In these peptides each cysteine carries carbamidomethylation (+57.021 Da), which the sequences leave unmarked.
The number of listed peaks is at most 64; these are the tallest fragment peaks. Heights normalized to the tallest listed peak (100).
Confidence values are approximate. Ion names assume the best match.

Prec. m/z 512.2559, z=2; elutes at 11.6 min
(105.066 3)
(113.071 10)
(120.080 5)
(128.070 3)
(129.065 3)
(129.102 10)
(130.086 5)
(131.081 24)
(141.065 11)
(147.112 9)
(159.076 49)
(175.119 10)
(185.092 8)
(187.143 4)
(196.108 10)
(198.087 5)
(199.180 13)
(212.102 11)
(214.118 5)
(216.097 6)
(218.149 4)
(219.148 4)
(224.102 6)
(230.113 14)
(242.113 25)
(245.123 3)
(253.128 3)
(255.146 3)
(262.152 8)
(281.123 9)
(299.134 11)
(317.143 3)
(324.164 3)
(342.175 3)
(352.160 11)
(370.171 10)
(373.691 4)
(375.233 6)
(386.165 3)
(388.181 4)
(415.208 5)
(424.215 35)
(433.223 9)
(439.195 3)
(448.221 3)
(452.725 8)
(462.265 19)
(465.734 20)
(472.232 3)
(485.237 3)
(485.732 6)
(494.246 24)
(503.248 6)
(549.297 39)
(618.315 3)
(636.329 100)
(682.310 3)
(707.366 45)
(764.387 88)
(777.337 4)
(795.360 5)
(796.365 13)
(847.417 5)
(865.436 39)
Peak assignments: 175.119 y1 +R, 262.152 y2 +S, 375.233 y3 +I, 462.265 y4 +S, 549.297 y5 +S, 636.329 y6 +S, 707.366 y7 +A, 764.387 y8 +G, 865.436 y9 +T, 433.223 y9++, 159.076 b2 +GT, 317.143 b4 +TG, 388.181 b5 +A, 245.123 y2-NH3, 618.315 y6-H2O, 373.691 y8-H2O++, 847.417 y9-H2O, 424.215 y9-H2O++, 141.065 b2-H2O, 242.113 b3-H2O, 299.134 b4-H2O, 370.171 b5-H2O, 131.081 a2, 503.248 prec-H2O++, 129.065 int GA, 198.087 int GAS-H2O, 212.102 int TGA-H2O, 216.097 int GAS, 230.113 int TGA
Best hit: GTTGASSSISR [high]
Modifications: none
Elemental formula: C39H70N14O18
Monoisotopic mass: 1022.4993 Da
Precursor mass error: -2.0 ppm
Intensity explained: 72%
Bonds covered: 9 of 10
Neutral mass: 1022.497 Da
Order not shown by the fragments: G1-T2

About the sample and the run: The specimen is from Marchantia polymorpha. Sample conditions: run type: fraction series; material: thallus with rhizoids; pooled conditions: Tak-1, Tak-2, Mpfer-1, Mpmri-1; extract: strong cation exchange fractionation; fraction: SCX fraction 5. Protease: trypsin. Acquisition: HCD on Q Exactive Plus.